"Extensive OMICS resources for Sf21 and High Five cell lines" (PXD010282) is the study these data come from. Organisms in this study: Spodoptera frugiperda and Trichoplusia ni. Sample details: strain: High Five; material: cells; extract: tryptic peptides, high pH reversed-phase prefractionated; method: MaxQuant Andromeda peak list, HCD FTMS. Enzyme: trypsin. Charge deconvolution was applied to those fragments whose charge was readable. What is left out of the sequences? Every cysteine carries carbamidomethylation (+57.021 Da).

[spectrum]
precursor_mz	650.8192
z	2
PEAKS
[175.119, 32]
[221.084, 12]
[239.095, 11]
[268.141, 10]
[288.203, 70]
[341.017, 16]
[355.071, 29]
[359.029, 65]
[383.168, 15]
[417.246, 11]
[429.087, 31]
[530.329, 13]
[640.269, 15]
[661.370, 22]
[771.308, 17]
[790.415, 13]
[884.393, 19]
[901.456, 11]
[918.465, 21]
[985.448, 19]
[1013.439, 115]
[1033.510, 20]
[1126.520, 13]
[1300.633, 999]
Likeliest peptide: (-17.03)-QRDQEMLELR - 99%
PTMs: cyclisation to pyroglutamate on the N-terminus | Chemical formula: C53H89N17O19S | Theoretical neutral mass: 1299.6241 Da | Intensity explained: 88% | Bonds covered: 8 of 9 | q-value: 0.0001 | Precursor neutral mass: 1299.624 Da | Stretches of unproven order: Q1-R2
Marked peaks: y1 (175.119); y2 (288.203); y3 (417.246); y4 (530.329); y5 (661.370); y6 (790.415); y7 (918.465); b2 (268.141); b3 (383.168); b5 (640.269); b6 (771.308); b7 (884.393); b8 (1013.439); b9 (1126.520); a8 (985.448); prec (1300.633)